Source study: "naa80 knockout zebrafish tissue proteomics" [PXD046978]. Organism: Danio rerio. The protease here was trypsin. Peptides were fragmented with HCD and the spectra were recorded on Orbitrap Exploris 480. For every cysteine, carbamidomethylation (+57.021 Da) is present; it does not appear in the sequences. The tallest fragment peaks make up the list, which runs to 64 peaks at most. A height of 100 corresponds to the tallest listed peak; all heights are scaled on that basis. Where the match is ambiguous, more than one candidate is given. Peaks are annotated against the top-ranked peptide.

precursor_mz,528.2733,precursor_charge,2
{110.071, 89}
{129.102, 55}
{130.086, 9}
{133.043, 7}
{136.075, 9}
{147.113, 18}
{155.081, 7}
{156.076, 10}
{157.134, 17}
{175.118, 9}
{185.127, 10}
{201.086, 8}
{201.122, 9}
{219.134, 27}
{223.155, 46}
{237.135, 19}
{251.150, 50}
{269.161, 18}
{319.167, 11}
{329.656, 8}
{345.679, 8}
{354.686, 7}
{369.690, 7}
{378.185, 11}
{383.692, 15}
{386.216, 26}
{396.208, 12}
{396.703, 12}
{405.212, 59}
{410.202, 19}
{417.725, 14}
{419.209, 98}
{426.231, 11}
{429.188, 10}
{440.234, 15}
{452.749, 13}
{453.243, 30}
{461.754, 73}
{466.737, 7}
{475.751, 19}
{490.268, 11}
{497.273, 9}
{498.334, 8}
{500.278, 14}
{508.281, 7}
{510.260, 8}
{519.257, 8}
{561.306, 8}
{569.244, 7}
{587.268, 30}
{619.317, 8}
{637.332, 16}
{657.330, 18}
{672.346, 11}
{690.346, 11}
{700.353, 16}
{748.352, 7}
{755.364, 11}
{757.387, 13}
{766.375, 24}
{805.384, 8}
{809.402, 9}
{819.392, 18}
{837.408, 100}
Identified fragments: 219.134 y2 +LS; 419.209 y4 +EA; 805.384 y7 +KEE; 251.150 b2 +HI; 508.281 b4 +KE; 637.332 b5 +E; 319.167 b5 2+; 766.375 b6 +E; 383.692 b6 2+; 837.408 b7 +A; 475.751 b8 2+ +L; 201.122 y2-H2O; 490.268 b4-H2O; 619.317 b5-H2O; 748.352 b6-H2O; 819.392 b7-H2O; 410.202 b7-H2O 2+; 466.737 b8-H2O 2+; 223.155 a2; 519.257 precursor-H2O 2+; 157.134 int(AL-CO); 185.127 int(AL); 201.086 int(EA); 110.071 Imm-H
Plausible peptides:
1. HIKEEEALS (0.98)
Modified residues: none | Molecular formula: C45H74N12O17 | Calculated mass: 1054.5295 Da | Backbone bonds with an ion: 6 of 8 | Source protein: Fumarylacetoacetate hydrolase domain-containing protein 2A isoform X1 (fahd2a, A0A8M9QDP1) | Taxon: Danio rerio | Observed mass: 1054.532 Da | Termini: one end was not made by the enzyme | Order not shown by the fragments: H1-I2, K3-E4